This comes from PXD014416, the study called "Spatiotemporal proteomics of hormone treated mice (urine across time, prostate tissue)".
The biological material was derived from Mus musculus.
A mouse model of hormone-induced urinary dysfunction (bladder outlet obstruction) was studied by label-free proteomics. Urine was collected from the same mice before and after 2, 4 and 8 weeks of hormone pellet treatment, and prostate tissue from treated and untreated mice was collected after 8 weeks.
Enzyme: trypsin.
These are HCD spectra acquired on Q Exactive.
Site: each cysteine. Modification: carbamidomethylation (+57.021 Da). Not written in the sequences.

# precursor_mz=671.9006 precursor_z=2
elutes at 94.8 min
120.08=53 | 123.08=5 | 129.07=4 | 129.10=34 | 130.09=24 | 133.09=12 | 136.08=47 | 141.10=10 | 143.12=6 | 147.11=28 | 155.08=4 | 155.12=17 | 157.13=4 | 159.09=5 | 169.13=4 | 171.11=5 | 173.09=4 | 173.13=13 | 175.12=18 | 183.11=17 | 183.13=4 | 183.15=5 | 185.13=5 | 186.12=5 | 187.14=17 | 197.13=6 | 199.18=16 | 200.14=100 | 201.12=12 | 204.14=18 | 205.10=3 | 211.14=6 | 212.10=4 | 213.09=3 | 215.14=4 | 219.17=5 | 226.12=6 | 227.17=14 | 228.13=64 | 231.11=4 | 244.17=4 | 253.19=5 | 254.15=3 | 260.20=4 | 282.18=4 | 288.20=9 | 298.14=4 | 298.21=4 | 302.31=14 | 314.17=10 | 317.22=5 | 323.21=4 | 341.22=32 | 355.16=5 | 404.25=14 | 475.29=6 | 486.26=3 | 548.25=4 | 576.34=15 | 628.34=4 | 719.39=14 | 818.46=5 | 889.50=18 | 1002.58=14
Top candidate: NILIAVE[+14.0157]TASLGK
Certainty: tentative
Alternative assignments: NILIAVE[+14.0157]TASIGK - tentative
These differ only by I and L, which have the same mass.
Ions assigned (top candidate): 200.14 is a2 | 228.13 is b2 | 129.10 is y1-18 | 341.22 is b3 | 147.11 is y1 | 130.09 is y1-17 | 889.50 is y9 | 204.14 is y2 | 183.11 is int. SL-18 | 199.18 is int. IL-28 | 576.34 is y6 | 719.39 is y7 | 1002.58 is y10 | 227.17 is int. IL | 404.25 is y4 | 173.13 is int. SL-28 | 201.12 is int. SL | 314.17 is int. AVE[+14.0157] | 475.29 is y5 | 143.12 is int. AV-28 | 818.46 is y8 | 317.22 is y3 | 186.12 is y2-18 | 185.13 is int. IA | 171.11 is int. AV | 157.13 is int. IA-28 | 323.21 is b3-18 | 298.21 is int. LIA | 173.09 is int. TA | 155.08 is int. TA-18